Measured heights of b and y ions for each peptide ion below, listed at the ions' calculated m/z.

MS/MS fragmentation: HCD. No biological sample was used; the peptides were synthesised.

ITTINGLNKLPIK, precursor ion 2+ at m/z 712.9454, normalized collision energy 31
147.113		170 y1
215.139		120 b2
260.197		40 y2
316.187		70 b3
357.250		340 y3
470.334		70 y4
498.814		70 y9^2
555.356		80 y10^2
598.429		20 y5
605.880		190 y11^2
656.403		190 y12^2
713.419		999 b7
825.556		20 y7
827.462		20 b8
882.577		140 y8
996.620		310 y9
1068.641		120 b10
1109.704		60 y10
1210.752		100 y11
1278.778		20 b12
1311.799		20 y12

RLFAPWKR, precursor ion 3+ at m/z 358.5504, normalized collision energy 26
175.119		200 y1
209.134		30 b3^2
270.192		220 b2
293.677		819 y4^2
303.214		300 y2
329.195		50 y5^2
417.261		759 b3
459.271		30 y7^2
488.298		999 b4
489.293		829 y3
585.351		20 b5
586.346		779 y4
657.383		50 y5
771.430		20 b6

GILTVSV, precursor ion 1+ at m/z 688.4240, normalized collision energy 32
171.113		611 b2
205.118		833 y2
284.197		860 b3
304.187		194 y3
385.245		999 b4
405.234		111 y4
484.313		194 b5
518.318		83 y5

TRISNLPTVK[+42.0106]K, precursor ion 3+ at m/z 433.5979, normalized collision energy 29
147.113		30 y1
258.156		30 b2
286.661		20 b5^2
307.697		290 y5^2
317.218		240 y2
343.203		20 b6^2
371.240		40 b3
416.287		110 y3
458.272		40 b4
517.334		200 y4
572.315		999 b5
614.387		519 y5
685.399		160 b6

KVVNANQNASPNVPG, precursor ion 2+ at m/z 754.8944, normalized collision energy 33
173.092		999 y2
228.171		20 b2
272.160		40 y3
327.239		60 b3
434.735		50 b8^2
441.282		10 b4
470.254		80 b9^2
483.256		30 y5
512.319		30 b5
513.770		30 b10^2
562.296		10 b11^2
619.318		20 b12^2
626.362		20 b6
668.852		70 b13^2
755.368		130 y8
868.464		40 b8
939.501		80 b9
1026.533		240 b10
1237.628		60 b12
1336.697		60 b13

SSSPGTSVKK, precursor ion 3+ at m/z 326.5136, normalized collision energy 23
147.113		120 y1
175.071		220 b2
231.158		10 y4^2
275.208		30 y2
310.192		50 y6^2
358.719		999 y7^2
374.276		20 y3
402.235		360 y8^2
445.751		50 y9^2
461.308		80 y4
562.356		70 y5
619.377		240 y6
716.430		120 y7

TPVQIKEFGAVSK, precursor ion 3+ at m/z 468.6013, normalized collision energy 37
147.113		380 y1
199.108		280 b2
234.145		999 y2
298.176		90 b3
304.674		20 y6^2
333.213		250 y3
334.211		50 b6^2
404.250		90 y4
426.235		190 b4
433.243		80 y8^2
461.272		480 y5
472.266		20 b8^2
489.785		50 y9^2
536.295		70 b10^2
539.319		70 b5
553.814		80 y10^2
585.830		20 b11^2
603.348		260 y11^2
608.340		539 y6
651.874		60 y12^2
737.383		480 y7
865.478		450 y8
943.525		20 b8
978.562		260 y9
1106.620		50 y10

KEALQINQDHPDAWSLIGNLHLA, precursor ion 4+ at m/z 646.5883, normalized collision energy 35
203.139		170 y2
258.145		70 b2
284.166		10 y5^2
285.666		10 b5^2
329.182		60 b3
340.198		410 y3
342.208		10 b6^2
369.219		150 y7^2
425.761		20 y8^2
442.266		70 b4
453.282		80 y4
463.259		10 b8^2
562.317		10 y10^2
567.325		100 y5
570.325		80 b5
589.302		80 b10^2
597.835		20 y11^2
624.346		999 y6
683.409		80 b6
695.341		190 b12^2
730.860		330 b13^2
737.430		410 y7
772.404		10 y14^2
797.452		20 b7
823.900		160 b14^2
850.515		40 y8
867.416		380 b15^2
923.958		140 b16^2
937.547		20 y9
1040.537		40 b9
1177.596		80 b10

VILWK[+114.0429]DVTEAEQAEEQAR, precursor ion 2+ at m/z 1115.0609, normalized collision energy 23
175.119		220 y1
213.160		80 b2
246.156		130 y2
326.244		200 b3
374.215		260 y3
503.257		220 y4
512.323		160 b4
632.300		340 y5
703.337		360 y6
754.461		480 b5
831.396		440 y7
859.403		470 y14^2
869.488		320 b6
952.443		759 y15^2
960.438		480 y8
968.556		509 b7
1008.985		999 y16^2
1031.475		679 y9
1069.604		250 b8
1160.518		420 y10
1198.647		340 b9
1261.566		759 y11
1269.684		140 b10
1360.634		300 y12
1398.726		200 b11
1475.661		579 y13
1597.822		100 b13
1717.799		120 y14